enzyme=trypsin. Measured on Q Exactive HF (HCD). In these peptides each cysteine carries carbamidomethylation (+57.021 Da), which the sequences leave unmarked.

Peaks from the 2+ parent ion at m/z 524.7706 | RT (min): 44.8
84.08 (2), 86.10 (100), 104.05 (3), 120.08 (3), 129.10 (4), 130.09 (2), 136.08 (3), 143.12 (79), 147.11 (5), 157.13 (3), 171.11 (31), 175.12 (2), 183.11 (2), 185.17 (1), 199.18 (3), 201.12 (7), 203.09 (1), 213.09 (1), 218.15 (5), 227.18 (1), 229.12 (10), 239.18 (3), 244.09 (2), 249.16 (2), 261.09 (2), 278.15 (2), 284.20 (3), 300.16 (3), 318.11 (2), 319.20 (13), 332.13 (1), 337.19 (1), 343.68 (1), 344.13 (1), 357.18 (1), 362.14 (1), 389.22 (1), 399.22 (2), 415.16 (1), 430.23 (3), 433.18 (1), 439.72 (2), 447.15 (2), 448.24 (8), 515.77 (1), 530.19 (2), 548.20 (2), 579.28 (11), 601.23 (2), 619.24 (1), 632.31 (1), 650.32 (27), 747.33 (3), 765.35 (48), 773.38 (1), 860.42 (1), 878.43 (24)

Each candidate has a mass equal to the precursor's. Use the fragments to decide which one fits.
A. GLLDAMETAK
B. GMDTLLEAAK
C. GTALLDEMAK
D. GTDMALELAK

The answer is GLLDAMETAK, option A.

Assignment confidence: 99%
Peak labels: 147.11 y1+, 218.15 y2+, 319.20 y3+, 448.24 y4+, 579.28 y5+, 650.32 y6+, 765.35 y7+, 878.43 y8+, 439.72 y8++, 171.11 b2+, 284.20 b3+, 399.22 b4+, 129.10 y1-H2O+, 130.09 y1-NH3+, 201.12 y2-NH3+, 430.23 y4-H2O+, 632.31 y6-H2O+, 747.33 y7-H2O+, 860.42 y8-H2O+, 143.12 a2+, 515.77 prec-H2O++, 199.18 internal-LL-CO, 203.09 internal-AM, 227.18 internal-LL, 229.12 internal-LD, 261.09 internal-ME, 300.16 internal-LDA, 318.11 internal-DAM, 332.13 internal-AME, 344.13 internal-MET-H2O, 362.14 internal-MET, 433.18 internal-AMET, 447.15 internal-DAME, 84.08 Imm-K-NH3, 86.10 Imm-L/I, 104.05 Imm-M